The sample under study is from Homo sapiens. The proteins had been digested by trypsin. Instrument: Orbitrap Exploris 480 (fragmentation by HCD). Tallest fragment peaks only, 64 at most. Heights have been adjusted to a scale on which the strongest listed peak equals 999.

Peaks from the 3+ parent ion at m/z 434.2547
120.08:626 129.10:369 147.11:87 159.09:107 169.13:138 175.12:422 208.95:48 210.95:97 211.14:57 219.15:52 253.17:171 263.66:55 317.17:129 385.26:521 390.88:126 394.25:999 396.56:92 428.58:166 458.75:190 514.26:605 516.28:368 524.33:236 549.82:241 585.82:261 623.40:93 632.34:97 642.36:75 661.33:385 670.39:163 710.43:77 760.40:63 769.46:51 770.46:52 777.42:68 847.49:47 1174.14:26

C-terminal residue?
The residue is arginine (R).

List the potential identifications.
LREDFVRPLR
Confidence in the match: 99%

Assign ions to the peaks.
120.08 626 imm F
129.10 369 n/a
147.11 87 n/a
159.09 107 n/a
169.13 138 n/a
175.12 422 y1
208.95 48 n/a
210.95 97 n/a
211.14 57 int. PL
219.15 52 n/a
253.17 171 b2-NH3
263.66 55 n/a
317.17 129 n/a
385.26 521 y3
390.88 126 n/a
394.25 999 y6++
396.56 92 y9+++
428.58 166 precursor-NH3+++
458.75 190 b7++
514.26 605 b4
516.28 368 y8++
524.33 236 y4-NH3
549.82 241 n/a
585.82 261 y9-NH3++
623.40 93 y5-NH3
632.34 97 n/a
642.36 75 n/a
661.33 385 b5
670.39 163 n/a
710.43 77 n/a
760.40 63 b6
769.46 51 n/a
770.46 52 y6-NH3
777.42 68 n/a
847.49 47 n/a
1174.14 26 n/a